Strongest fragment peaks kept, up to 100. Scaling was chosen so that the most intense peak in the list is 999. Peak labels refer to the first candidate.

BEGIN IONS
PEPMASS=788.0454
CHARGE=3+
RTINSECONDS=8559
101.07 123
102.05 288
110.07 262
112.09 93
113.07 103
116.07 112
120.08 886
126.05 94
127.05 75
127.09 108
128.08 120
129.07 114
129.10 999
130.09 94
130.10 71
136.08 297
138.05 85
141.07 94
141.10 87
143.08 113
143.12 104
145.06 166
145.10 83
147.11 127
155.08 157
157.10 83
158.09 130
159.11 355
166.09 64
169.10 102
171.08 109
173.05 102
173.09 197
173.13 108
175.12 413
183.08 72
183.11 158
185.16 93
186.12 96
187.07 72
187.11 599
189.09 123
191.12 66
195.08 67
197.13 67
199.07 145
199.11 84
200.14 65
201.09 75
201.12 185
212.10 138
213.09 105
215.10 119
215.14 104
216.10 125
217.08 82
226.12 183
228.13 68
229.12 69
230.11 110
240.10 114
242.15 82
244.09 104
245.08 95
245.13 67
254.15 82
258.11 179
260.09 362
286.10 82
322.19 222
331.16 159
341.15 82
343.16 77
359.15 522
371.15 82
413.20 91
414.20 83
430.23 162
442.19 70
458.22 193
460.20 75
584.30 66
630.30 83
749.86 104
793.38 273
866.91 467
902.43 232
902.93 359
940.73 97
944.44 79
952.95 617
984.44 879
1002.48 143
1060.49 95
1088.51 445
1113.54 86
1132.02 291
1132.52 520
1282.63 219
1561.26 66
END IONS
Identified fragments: y1 175.12, y2 322.19, y3(2+) 226.12, y8 984.44, y11 1282.63, y13(2+) 749.86, y14(2+) 793.38, y15(2+) 866.91, y16(2+) 902.43, y17(2+) 952.95, y18(2+) 1002.48, y20(2+) 1088.51, y21(2+) 1132.02, b2 187.11, b4 359.15, b5 458.22, b7 630.30, y1-NH3 158.09, y17-NH3(2+) 944.44, b2-H2O 169.10, b4-H2O 341.15, a2 159.11, a4 331.16, a5 430.23, SG-H2O internal 127.05, PG-CO internal 127.09, SG internal 145.06, TA-CO internal 145.10, PG internal 155.08, ST-H2O internal 171.08, GD internal 173.05, TA internal 173.09, VT-CO internal 173.13, VT-H2O internal 183.11, ST internal 189.09, TN(deam)-H2O internal 199.07, VT internal 201.12, DV internal 215.10, TN(deam) internal 217.08, SGD internal 260.09, PGSE internal 371.15, immonium E 102.05, immonium R-NH3 112.09, immonium F 120.08, immonium Y 136.08, y16(2+) iso1 902.93, y21(2+) iso1 1132.52
Sequence: VSGDVTAFSTN(deam)GLKPGSEYEFR [fairly confident]
Modifications: deamidation on N11
Error: +0.8 ppm
Matched intensity: 66%
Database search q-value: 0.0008
From protein: non-specific serine/threonine protein kinase (bma-unc-22, A0A0K0JSP5)
Protein positions: 3705-3726
Taxon: Brugia malayi
Residues the ladder does not order: G3-D4, T10-N11, G12-K14, P15-Y19

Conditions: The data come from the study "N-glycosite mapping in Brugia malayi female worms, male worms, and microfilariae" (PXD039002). Organism of origin: Brugia malayi. Experimental condition: material: whole worms; time: adult male; treatment: PNGase F deglycosylation in 18O water; extract: total tryptic peptides (no enrichment). Proteolytic enzyme: trypsin. Measurements were performed with Q Exactive as the instrument.